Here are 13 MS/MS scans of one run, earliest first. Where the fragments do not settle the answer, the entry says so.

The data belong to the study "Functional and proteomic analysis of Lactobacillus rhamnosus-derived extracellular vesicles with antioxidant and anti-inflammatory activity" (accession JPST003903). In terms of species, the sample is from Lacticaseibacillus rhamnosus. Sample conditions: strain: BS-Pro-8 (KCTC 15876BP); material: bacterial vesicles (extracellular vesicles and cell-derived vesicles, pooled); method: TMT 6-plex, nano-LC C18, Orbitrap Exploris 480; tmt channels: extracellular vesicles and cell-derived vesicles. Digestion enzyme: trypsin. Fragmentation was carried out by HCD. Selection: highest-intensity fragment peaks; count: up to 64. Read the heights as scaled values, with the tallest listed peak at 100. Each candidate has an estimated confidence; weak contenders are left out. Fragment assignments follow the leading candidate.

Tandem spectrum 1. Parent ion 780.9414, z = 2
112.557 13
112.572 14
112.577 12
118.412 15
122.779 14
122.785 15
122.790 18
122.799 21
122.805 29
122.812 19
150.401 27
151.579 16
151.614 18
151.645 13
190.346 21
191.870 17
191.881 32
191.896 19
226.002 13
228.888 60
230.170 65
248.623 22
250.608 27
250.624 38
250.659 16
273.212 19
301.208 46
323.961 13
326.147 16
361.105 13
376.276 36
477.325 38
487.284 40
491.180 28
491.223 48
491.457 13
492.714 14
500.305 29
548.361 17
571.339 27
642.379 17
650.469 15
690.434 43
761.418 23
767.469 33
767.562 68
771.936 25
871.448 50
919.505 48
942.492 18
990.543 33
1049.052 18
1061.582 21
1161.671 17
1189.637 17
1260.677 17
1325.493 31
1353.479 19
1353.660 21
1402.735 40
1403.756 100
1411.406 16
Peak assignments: 230.170 cleaved tag; 273.212 a_1; 301.208 b_1; 376.276 y_1; 477.325 y_2; 500.305 b_4; 548.361 y_3; 571.339 b_5; 642.379 b_6; 690.434 y_5; 771.936 prec-H2O(2+); 871.448 b_9; 919.505 y_8; 942.492 b_10; 990.543 y_9; 1061.582 y_10; 1189.637 y_12; 1260.677 y_13
Leading candidate: [TMT6plex]-AAGAAAGGDAAATK[TMT6plex] (prob. 99%)
Molecular formula: C60[13C]8H115N17[15N]2O22
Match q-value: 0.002
Protein: Large ribosomal subunit protein bL12 (rplL, A0A171J6U3)
Protein positions: 40-53
Species: Lacticaseibacillus rhamnosus
Order not fixed by the main ion series: G3-A4, G7-D9

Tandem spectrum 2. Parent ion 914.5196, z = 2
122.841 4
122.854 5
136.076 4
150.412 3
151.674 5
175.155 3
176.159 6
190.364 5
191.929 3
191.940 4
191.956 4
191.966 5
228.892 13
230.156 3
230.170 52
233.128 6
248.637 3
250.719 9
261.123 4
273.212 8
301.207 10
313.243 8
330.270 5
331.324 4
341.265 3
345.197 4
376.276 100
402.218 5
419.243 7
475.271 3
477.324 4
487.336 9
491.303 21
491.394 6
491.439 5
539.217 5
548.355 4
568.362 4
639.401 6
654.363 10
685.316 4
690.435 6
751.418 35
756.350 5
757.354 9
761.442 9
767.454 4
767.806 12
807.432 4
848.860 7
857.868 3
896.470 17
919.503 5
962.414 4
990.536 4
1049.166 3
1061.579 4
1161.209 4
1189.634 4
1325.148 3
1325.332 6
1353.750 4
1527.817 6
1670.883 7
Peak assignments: 230.170 cleaved tag; 273.212 a_1; 301.207 b_1; 376.276 y_1; 477.324 y_2; 548.355 y_3; 568.362 b_4; 639.401 b_5; 690.435 y_5; 767.454 b_7; 919.503 y_8; 990.536 y_9; 1061.579 y_10; 1189.634 y_12; 1527.817 y_16
Leading candidate: [TMT6plex]-APVAAGAAAGGDAAATK[TMT6plex] (prob. 99%)
Molecular formula: C73[13C]8H136N20[15N]2O25
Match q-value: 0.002
Protein: Large ribosomal subunit protein bL12 (rplL, A0A171J6U3)
Protein positions: 37-53
Species: Lacticaseibacillus rhamnosus
Order not fixed by the main ion series: P2-A4, G6-A7, G10-D12

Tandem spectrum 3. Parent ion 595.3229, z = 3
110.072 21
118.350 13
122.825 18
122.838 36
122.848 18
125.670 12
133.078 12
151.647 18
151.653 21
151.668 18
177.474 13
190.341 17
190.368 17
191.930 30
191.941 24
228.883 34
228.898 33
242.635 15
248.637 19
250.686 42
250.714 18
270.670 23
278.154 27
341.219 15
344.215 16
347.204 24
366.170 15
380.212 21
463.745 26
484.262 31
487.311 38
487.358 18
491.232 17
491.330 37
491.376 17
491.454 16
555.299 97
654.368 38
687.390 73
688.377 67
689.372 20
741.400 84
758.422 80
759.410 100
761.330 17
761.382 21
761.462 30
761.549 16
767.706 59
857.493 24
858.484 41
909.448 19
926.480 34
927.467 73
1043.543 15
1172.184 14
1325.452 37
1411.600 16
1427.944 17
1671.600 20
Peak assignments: 110.072 Imm-H; 242.635 y_4(2+); 278.154 y_5(2+); 347.204 y_3; 463.745 y_9(2+); 484.262 y_4; 555.299 y_5; 654.368 y_6; 688.377 b_4; 741.400 y_7; 759.410 b_5; 858.484 b_6; 909.448 y_9-NH3; 926.480 y_9
Leading candidate: [TMT6plex]-N[Deamidated]ITEAVGQSVAHTAR (prob. 25%); else [TMT6plex]-NITEAVGQSVAHTAR as its M+1 isotope (prob. 15%); else [TMT6plex]-NITEAVGQ[Deamidated]SVAHTAR (prob. 10%)

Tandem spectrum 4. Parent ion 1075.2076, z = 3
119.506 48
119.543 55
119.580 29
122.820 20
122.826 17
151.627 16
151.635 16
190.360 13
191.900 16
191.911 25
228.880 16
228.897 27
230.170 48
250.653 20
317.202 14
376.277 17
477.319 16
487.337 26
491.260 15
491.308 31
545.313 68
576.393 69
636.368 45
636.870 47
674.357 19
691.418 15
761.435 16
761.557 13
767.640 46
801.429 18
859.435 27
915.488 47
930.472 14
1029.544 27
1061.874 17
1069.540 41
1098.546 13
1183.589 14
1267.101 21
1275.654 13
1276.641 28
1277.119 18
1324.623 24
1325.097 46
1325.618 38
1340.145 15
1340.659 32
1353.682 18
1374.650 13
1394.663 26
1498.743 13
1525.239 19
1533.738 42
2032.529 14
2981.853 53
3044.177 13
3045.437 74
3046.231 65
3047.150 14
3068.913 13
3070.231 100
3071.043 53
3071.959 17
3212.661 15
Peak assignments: 230.170 cleaved tag; 317.202 b_1; 376.277 y_1; 477.319 y_2; 545.313 b_3; 576.393 y_3; 636.368 y_10(2+); 636.870 y_10(2+) 13C; 674.357 b_4; 691.418 y_4; 801.429 y_13(2+); 859.435 b_6; 915.488 y_15(2+); 930.472 b_7; 1029.544 b_8; 1069.540 prec-NH3(3+); 1267.101 b_22(2+); 1324.623 b_23(2+); 1340.145 y_23(2+); 1394.663 b_11
Leading candidate: [TMT6plex]-SLDEGQAVSYDVEQSDRGPQAAN[Deamidated]VTK[TMT6plex] (prob. 99%)
Molecular formula: C130[13C]8H221N35[15N]2O51
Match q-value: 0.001
Protein: Cold-shock protein (BWR10_02770, A0A0D6UDG8)
Protein positions: 40-65
Species: Lacticaseibacillus rhamnosus
Order not fixed by the main ion series: L2-D3, G5-Q6, S9-D11, V12-E13, Q14-D16, R17-A22

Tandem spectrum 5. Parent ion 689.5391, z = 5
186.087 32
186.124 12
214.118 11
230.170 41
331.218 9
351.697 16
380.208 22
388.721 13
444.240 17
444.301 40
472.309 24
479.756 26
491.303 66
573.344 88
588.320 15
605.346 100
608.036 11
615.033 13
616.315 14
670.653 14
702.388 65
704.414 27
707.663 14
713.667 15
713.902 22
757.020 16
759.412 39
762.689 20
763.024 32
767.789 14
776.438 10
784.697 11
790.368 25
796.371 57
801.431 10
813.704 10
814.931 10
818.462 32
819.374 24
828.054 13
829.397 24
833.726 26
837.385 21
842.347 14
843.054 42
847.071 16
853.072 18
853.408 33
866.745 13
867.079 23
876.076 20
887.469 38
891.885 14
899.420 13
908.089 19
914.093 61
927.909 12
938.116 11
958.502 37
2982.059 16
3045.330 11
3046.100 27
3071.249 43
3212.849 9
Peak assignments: 186.087 int. GQ; 186.124 int. VN-CO; 214.118 int. VN; 230.170 cleaved tag; 331.218 b_1; 444.301 b_2; 472.309 int. NK[TMT6plex]; 491.303 y_2; 573.344 b_3; 588.320 y_3-NH3; 605.346 y_3; 702.388 b_4; 704.414 y_4; 713.667 y_17(3+); 713.902 y_11(2+); 759.412 b_5; 762.689 y_18(3+); 763.024 y_18(3+) 13C; 796.371 y_19(3+); 801.431 y_5-NH3; 814.931 y_13(2+); 818.462 y_5; 829.397 y_20(3+); 853.072 y_21(3+); 853.408 y_21(3+) 13C; 887.469 b_6; 958.502 b_7
Leading candidate: [TMT6plex]-TLEEGQAVTFEVEDSDRGPQAVNVNK[TMT6plex]D + a calcium ion in place of two protons (+37.947 Da) (site open) (prob. 90%)
Protein: Cold-shock protein (BWR10_05255, A0A0D6U4B7)
Protein positions: 40-66
Species: Lacticaseibacillus rhamnosus

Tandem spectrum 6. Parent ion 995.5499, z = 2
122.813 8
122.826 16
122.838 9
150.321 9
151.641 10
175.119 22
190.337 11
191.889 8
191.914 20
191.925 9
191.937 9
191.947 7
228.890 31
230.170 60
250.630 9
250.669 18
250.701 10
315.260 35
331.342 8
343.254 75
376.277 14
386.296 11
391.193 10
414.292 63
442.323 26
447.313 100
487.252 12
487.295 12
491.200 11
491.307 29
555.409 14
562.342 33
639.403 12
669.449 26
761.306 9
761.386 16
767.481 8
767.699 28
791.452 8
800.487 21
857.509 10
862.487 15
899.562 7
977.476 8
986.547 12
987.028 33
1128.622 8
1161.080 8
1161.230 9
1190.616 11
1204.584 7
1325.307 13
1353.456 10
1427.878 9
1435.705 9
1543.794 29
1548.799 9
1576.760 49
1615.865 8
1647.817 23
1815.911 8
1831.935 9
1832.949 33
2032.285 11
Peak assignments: 230.170 cleaved tag; 315.260 a_1; 343.254 b_1; 376.277 y_1; 442.323 b_2; 447.313 y_2; 555.409 b_3; 562.342 y_3; 669.449 b_4; 791.452 y_5; 800.487 b_5; 857.509 b_6; 862.487 y_6; 986.547 prec-H2O(2+); 987.028 prec-NH3(2+); 1128.622 b_9; 1190.616 y_10; 1435.705 y_12; 1543.794 b_13; 1548.799 y_13
Leading candidate: [TMT6plex]-IVLNMGVGDATQN[Deamidated]AK[TMT6plex] (prob. 90%)
Molecular formula: C80[13C]8H150N20[15N]2O27S
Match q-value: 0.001
Protein: Large ribosomal subunit protein uL5 (rplE, A0A0E3CPH7)
Protein positions: 35-49
Species: Lacticaseibacillus rhamnosus
Order not fixed by the main ion series: V7-D9, T11-Q12

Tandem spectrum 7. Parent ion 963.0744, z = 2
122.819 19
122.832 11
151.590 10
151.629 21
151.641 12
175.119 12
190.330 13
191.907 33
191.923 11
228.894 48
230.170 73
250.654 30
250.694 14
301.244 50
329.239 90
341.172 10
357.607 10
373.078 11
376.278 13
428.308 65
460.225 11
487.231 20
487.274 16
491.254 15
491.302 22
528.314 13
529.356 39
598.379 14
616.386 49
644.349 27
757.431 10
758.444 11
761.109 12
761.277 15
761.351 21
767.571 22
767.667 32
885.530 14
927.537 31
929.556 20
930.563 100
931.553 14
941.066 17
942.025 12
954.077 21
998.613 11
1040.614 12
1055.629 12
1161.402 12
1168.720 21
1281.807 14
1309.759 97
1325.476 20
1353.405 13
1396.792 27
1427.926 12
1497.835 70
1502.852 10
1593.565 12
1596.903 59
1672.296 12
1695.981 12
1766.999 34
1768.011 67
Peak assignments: 175.119 y_1; 230.170 cleaved tag; 301.244 a_1; 329.239 b_1; 428.308 b_2; 529.356 b_3; 598.379 b_4-H2O; 616.386 b_4; 644.349 y_7; 757.431 y_8; 885.530 b_7; 927.537 y_10; 954.077 prec-H2O(2+); 998.613 b_8; 1040.614 y_11; 1055.629 b_9; 1168.720 b_10; 1281.807 b_11; 1309.759 y_14; 1396.792 y_15; 1497.835 y_16; 1596.903 y_17
Leading candidate: [TMT6plex]-VVTSPATIGIIGGGQLGR (prob. 99%)
Molecular formula: C82[13C]4H150N23[15N]O25
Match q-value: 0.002
Protein: N5-carboxyaminoimidazole ribonucleotide synthase (purK, A0A7Y7QFH0)
Protein positions: 4-21
Species: Lacticaseibacillus rhamnosus
Order not fixed by the main ion series: P5-T7, G12-G17

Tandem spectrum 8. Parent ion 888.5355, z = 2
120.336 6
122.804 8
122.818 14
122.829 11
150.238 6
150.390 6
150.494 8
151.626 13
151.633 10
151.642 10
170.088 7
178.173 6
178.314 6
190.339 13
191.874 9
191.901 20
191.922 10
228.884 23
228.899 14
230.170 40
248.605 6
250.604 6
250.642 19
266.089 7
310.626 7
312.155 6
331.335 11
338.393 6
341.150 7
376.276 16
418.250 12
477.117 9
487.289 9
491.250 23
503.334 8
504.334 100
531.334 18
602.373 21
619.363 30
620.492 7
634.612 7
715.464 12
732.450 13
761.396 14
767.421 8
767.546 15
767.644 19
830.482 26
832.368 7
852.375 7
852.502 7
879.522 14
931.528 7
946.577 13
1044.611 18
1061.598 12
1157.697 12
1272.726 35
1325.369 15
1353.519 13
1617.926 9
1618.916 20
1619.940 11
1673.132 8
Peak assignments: 230.170 cleaved tag; 376.276 y_1; 418.250 b_2; 504.334 y_2; 531.334 b_3; 602.373 b_4; 619.363 y_3; 732.450 y_4; 830.482 b_6; 879.522 prec-H2O(2+); 931.528 b_7; 946.577 y_6; 1044.611 b_8; 1061.598 y_7; 1157.697 b_9; 1272.726 b_10
Leading candidate: [TMT6plex]-TSIAIDTILN[Deamidated]QK[TMT6plex] (prob. 99%)
Molecular formula: C73[13C]8H140N16[15N]2O25
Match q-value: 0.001
Protein: ATP synthase subunit alpha (atpA, A0AAP8J1P8)
Protein positions: 176-187
Species: Lacticaseibacillus rhamnosus
Order not fixed by the main ion series: T1-S2

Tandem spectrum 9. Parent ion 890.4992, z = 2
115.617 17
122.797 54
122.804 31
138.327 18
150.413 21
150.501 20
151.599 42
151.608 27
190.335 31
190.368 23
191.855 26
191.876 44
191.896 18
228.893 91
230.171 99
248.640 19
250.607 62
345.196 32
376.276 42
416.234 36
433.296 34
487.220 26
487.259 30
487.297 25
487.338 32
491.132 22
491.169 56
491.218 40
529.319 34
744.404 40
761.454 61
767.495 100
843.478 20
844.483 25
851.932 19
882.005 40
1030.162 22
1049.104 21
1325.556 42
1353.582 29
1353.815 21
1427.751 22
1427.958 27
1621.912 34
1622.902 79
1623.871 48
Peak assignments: 230.171 cleaved tag; 345.196 b_1; 376.276 y_1; 416.234 b_2; 433.296 y_2; 529.319 b_3; 744.404 b_5; 843.478 b_6
Leading candidate: [TMT6plex]-DALSQVIN[Deamidated]FEGK[TMT6plex] (prob. 70%)

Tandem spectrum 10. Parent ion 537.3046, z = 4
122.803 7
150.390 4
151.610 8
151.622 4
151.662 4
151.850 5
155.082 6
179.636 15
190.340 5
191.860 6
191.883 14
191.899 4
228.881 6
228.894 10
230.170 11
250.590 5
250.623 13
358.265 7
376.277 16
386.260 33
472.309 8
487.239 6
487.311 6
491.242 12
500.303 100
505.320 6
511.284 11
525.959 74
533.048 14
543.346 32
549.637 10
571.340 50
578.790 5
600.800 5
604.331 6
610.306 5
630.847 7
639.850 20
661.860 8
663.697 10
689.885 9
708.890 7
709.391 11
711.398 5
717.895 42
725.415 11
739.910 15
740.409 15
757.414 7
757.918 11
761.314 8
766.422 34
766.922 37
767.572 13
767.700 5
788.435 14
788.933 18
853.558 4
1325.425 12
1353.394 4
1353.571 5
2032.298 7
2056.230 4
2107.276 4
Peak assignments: 230.170 cleaved tag; 358.265 a_2; 376.277 y_1; 386.260 b_2; 472.309 a_3; 500.303 b_3; 533.048 prec-NH3(4+); 543.346 a_4; 571.340 b_4; 661.860 y_10(2+); 711.398 y_11(2+); 725.415 b_6; 739.910 y_12(2+); 740.409 y_12(2+) 13C; 788.435 y_13(2+); 788.933 y_13(2+) 13C
Leading candidate: [TMT6plex]-GVNAPGVAINLPGITEK[TMT6plex] with a calcium ion in place of two protons (+37.947 Da); the site is not settled (prob. 40%)

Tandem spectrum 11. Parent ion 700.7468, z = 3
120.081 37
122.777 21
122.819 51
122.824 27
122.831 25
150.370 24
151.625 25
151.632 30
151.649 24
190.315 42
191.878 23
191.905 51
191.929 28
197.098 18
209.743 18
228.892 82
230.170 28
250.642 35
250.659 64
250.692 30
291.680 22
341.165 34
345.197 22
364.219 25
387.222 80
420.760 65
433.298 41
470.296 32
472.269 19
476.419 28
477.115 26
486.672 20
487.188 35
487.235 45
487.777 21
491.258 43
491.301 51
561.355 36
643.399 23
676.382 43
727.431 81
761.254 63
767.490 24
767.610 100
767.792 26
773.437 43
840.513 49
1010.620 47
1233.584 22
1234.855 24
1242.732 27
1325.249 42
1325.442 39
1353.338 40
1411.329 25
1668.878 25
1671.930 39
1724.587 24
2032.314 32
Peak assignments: 120.081 Imm-F; 230.170 cleaved tag; 387.222 y_6(2+); 433.298 y_2; 472.269 y_8(2+); 561.355 y_4; 676.382 y_5; 727.431 b_5; 773.437 y_6; 840.513 b_6; 1010.620 b_8
Leading candidate: [TMT6plex]-IQAGQLVAFLGPN[Deamidated]GAGK[TMT6plex] (prob. 98%)
Molecular formula: C90[13C]8H160N22[15N]2O26
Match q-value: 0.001
Order not fixed by the main ion series: I1-Q5, V7-A8, L10-G11, G14-A15, G16-K17

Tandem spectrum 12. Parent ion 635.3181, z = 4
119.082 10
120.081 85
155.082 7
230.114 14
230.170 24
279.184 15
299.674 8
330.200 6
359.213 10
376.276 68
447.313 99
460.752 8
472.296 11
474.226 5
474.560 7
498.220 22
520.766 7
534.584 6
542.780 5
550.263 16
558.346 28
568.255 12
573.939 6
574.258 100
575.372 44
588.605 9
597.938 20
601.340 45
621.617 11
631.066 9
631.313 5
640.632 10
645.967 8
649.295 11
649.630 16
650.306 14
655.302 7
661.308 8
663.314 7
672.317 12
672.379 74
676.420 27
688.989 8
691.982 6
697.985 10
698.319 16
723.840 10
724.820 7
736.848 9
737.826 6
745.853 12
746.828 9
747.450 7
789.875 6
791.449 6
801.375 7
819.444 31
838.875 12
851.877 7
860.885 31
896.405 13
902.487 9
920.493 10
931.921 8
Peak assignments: 120.081 Imm-F; 230.114 int. TQ; 230.170 cleaved tag; 330.200 y_4-NH3(2+); 359.213 b_1; 376.276 y_1; 447.313 y_2; 472.296 b_2; 542.780 y_8(2+); 558.346 y_3-NH3; 575.372 y_3; 601.340 b_3; 631.066 prec-NH3(4+); 631.313 prec-NH3(4+) 13C; 663.314 y_11-H2O(2+); 672.317 y_11(2+); 672.379 b_4; 676.420 y_4; 736.848 y_12-H2O(2+); 745.853 y_12(2+); 747.450 y_5; 791.449 a_5; 801.375 y_13-NH3(2+); 819.444 b_5; 902.487 b_6-H2O; 920.493 b_6
Leading candidate: [TMT6plex]-ELEAFTQFGSDLDAATQAK[TMT6plex], carrying a calcium ion in place of two protons (+37.947 Da) at an undetermined site (prob. 90%)
Protein: ATP synthase subunit alpha (atpA, A0AAP8J1P8)
Protein positions: 391-409
Species: Lacticaseibacillus rhamnosus

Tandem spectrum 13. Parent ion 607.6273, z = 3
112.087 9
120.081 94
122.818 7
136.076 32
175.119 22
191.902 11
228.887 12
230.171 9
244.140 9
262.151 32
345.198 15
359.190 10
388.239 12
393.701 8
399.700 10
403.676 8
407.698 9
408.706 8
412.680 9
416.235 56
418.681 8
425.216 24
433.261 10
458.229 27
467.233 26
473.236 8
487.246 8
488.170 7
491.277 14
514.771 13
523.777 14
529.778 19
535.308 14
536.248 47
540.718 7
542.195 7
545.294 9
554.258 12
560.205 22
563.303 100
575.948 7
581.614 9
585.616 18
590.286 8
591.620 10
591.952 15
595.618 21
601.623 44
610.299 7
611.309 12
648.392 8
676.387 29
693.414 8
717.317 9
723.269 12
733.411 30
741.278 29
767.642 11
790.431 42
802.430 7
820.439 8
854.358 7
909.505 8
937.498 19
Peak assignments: 112.087 Imm-R-NH3; 120.081 Imm-F; 136.076 Imm-Y; 175.119 y_1; 230.171 cleaved tag; 244.140 y_2-H2O; 262.151 y_2; 345.198 b_1; 388.239 a_2; 416.235 b_2; 418.681 y_6-H2O(2+); 425.216 y_3; 535.308 a_3; 545.294 b_3-H2O; 560.205 y_4-H2O; 563.303 b_3; 601.623 prec-H2O(3+); 648.392 a_4; 676.387 b_4; 723.269 y_5-H2O; 733.411 b_5; 741.278 y_5; 802.430 b_6-H2O; 820.439 b_6; 854.358 y_6
Leading candidate: [TMT6plex]-DAFLGSFLYEYSR, carrying an aluminium ion in place of three protons (+23.958 Da) at an undetermined site (prob. 90%)
Protein: Albumin (ALB, P02769)
Protein positions: 347-359
Species: Bos taurus